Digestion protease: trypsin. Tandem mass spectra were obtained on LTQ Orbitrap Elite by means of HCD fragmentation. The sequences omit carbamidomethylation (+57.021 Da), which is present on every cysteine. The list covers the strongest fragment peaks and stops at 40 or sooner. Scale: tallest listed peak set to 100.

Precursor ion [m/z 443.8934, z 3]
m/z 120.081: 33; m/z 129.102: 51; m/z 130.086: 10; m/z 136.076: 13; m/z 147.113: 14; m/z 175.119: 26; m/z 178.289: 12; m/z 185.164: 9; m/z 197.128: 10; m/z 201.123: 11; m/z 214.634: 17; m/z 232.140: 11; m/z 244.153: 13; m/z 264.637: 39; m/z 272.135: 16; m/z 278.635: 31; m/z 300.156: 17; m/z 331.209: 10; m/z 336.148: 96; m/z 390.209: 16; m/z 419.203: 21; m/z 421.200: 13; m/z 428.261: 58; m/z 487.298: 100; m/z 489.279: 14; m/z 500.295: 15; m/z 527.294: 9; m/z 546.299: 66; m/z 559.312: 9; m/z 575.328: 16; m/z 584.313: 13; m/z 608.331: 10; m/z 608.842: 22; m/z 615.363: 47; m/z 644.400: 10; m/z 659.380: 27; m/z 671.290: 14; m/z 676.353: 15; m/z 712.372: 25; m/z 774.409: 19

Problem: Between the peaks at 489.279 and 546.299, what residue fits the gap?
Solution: Here the gap is 57.020, a match for glycine (G) with its residue mass of 57.021.

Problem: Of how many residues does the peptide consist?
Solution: Peptide length = 11 residues.

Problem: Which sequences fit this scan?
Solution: {"RDFHDLGVNTR": 0.99}

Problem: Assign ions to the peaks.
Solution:
- immonium F, 120.081
- y1, 175.119
- b2, 272.135
- b4(2+), 278.635
- b5(2+), 336.148
- y3, 390.209
- b3, 419.203
- b7(2+), 421.200
- y4, 489.279
- y5, 546.299
- y6, 659.380
- b5, 671.290
- y7, 774.409

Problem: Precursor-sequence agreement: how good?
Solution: The calculated value is m/z 443.8935, and the resulting error is -0.1 ppm.

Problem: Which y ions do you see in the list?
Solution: y1, y3, y4, y5, y6 and y7.

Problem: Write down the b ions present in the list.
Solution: b2, b3, b4, b5 and b7.

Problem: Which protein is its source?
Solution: Piwi-like protein 1 (Piwil1, Q9JMB7), residues 85 to 95.